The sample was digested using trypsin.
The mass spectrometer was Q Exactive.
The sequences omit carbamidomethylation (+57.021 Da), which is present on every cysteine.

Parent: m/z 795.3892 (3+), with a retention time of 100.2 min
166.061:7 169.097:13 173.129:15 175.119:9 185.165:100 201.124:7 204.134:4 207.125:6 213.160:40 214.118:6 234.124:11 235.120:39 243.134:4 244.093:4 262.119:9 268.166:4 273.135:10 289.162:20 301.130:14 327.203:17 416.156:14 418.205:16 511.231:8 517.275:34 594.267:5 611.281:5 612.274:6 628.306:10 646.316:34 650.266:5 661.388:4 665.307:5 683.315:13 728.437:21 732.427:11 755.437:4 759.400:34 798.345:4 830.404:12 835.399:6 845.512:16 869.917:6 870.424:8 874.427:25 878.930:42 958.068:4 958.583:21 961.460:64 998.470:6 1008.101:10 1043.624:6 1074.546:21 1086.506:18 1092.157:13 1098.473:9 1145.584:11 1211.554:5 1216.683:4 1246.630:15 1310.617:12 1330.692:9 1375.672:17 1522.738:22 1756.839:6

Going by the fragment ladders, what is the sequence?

Precursor neutral mass is 2383.146 Da (m/z 795.3892, charge state 3+).

The y series is read from the C-terminus and starts from water plus a proton (19.018):
y1 175.119: +156.101 = R
y2 289.162: +114.043 = N
y3 418.205: +129.043 = E
y4 517.275: +99.070 = V
y5 646.316: +129.041 = E
y6 759.400: +113.084 = L/I
y7 874.427: +115.027 = D
y8 961.460: +87.033 = S
y9 1074.546: +113.086 = L/I
y10 1145.584: +71.038 = A
y11 1246.630: +101.046 = T
y12 1375.672: +129.042 = E
y13 1522.738: +147.066 = F
y15 1756.839: +234.101 = possibly A + Y, or F + S, or H + P (order not shown)
The whole peptide (MH+) lies 627.31 above the last y ion, matching an unread stretch

Stepping through the b ions from the N-terminus, beginning from a proton (1.007):
b2 213.160: +212.153 = possibly L/I + V (order not shown)
b3 327.203: +114.043 = N
b5 628.306: +301.103 = possibly D + W (order not shown)
b ion 1310.617: +682.311 = an unread stretch

Result: [gap 212.153]N[gap 301.103][gap 234.101]FETALSDLEVENR, incomplete where a mass is shown. Leu and Ile weigh the same, so both are written L.

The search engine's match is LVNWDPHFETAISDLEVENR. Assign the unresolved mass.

Gap 212.153 -> LV (212.152)
Gap 301.103 -> WD (301.106)
Gap 234.101 -> PH (234.112)
Peptide mass: 2383.144 Da (calculated).

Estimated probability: 0.99
Peak assignments:
175.12: y1
289.16: y2
418.21: y3
517.28: y4
646.32: y5
759.40: y6
874.43: y7
961.46: y8
1074.55: y9
1145.58: y10
1246.63: y11
1375.67: y12
1522.74: y13
830.40: y14++
1756.84: y15
878.93: y15++
1086.51: y18++
213.16: b2
327.20: b3
628.31: b5
1310.62: b11
870.42: y15-NH3++
611.28: b5-NH3
185.17: a2
173.13: int(IS-CO)
201.12: int(IS)
207.13: int(PH-CO)
214.12: int(VN)
235.12: int(PH)
243.13: int(LE)
244.09: int(EN)
273.14: int(NW-CO)
301.13: int(NW)
416.16: int(NWD)
511.23: int(PHFE)
612.27: int(PHFET)
683.32: int(PHFETA)